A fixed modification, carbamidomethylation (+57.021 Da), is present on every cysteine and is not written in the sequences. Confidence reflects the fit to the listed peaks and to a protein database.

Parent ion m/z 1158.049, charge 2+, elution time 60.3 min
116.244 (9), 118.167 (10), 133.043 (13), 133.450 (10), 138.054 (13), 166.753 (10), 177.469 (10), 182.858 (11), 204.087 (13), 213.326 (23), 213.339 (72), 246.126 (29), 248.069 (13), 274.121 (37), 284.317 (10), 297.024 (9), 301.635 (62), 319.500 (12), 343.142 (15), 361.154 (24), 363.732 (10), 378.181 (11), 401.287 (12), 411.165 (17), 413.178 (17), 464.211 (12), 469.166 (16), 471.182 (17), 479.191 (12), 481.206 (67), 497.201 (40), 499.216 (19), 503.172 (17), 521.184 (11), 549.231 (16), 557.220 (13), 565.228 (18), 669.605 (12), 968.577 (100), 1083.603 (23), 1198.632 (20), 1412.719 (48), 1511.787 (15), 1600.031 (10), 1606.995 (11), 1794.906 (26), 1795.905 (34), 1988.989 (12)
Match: CLSCPDAVDVDDPELLDLLR
Probability correct: 90%
PTMs: only the fixed ones
Formula: C97H159N25O36S2
Calculated mass: 2314.0821 Da
Intensity explained: 41%
Fragment ions:
- 133.04: a_1
- 246.13: a_2
- 274.12: b_2
- 343.14: b_3-H2O
- 361.15: b_3
- 401.29: y_3
- 503.17: b_4-H2O
- 521.18: b_4
- 968.58: y_8
- 1083.60: y_9
- 1198.63: y_10
- 1412.72: y_12
- 1511.79: y_13
- 1794.91: y_16
- 1795.91: y_16 13C

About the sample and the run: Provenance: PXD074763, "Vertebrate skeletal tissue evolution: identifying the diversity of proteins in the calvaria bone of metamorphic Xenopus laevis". Source organism: Xenopus laevis. Conditions of this sample: material: calvaria bone (frontoparietal); time: stage NF60 (metamorphic tadpole). The proteins had been digested by trypsin. For these measurements the instrument was Q Exactive HF-X and fragmentation was done by HCD.